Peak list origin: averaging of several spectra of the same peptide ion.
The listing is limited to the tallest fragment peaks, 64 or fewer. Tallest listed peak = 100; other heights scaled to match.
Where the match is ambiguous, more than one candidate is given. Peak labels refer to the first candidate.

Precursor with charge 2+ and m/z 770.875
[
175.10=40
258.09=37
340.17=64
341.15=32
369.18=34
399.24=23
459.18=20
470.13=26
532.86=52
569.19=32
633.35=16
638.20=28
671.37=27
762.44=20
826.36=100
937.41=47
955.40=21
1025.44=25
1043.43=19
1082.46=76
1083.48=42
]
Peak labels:
m/z 340.17: y3+
m/z 638.20: y6+
m/z 826.36: y8+
m/z 1025.44: y10+
m/z 1082.46: y11+
m/z 459.18: b4+
m/z 937.41: y9-NH3+
m/z 569.19: b6-H2O+
m/z 1083.48: y11+ 13C
Likeliest peptide: VTEEGAQGMQGLAIH (fairly high, 90%)
Share of listed intensity explained: 56%

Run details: The analysed material came from Zea mays. Fragmentation type: HCD. Fragment masses are of low resolution, good to about 0.5 m/z.